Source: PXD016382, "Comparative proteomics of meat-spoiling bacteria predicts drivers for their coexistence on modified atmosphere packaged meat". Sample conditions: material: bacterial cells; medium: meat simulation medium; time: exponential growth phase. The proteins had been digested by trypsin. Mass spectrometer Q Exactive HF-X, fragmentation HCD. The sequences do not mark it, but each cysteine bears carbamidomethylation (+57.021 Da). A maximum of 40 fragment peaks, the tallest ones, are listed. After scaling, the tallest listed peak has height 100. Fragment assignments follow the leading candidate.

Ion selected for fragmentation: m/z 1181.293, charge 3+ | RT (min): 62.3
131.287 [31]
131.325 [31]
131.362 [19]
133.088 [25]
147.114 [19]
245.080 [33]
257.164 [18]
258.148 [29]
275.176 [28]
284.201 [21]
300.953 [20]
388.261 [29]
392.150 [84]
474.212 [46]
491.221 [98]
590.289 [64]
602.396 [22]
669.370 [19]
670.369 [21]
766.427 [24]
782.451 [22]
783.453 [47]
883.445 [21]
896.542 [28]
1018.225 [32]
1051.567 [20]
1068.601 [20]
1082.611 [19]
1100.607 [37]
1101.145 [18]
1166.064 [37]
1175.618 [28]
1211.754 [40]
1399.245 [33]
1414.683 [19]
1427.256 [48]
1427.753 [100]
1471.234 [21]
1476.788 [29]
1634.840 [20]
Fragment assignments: 1427.753 = y25++ 13C, 491.221 = b4, 392.150 = b3, 590.289 = b5, 1427.256 = y25++, 1211.754 = y11, 1166.064 = b20++, 245.080 = b2, 258.148 = y2-NH3, 1476.788 = y26++, 388.261 = y3, 1175.618 = parent-NH3+++, 275.176 = y2, 602.396 = y5, 883.445 = b8, 284.201 = int. GLL, 147.114 = y1, 257.164 = y2-H2O
Interpretation: DEFVVVGHQESDNLTLFERDPQTGLLTLLQK (prob. 0.90)
Monoisotopic mass: 3540.8100 Da; Intensity explained: 57%; Bonds covered: 11 of 30; Precursor neutral mass: 3540.857 Da; Stretches of unproven order: D1-E2, G7-H8, Q9-D20, P21-L26, T27-L28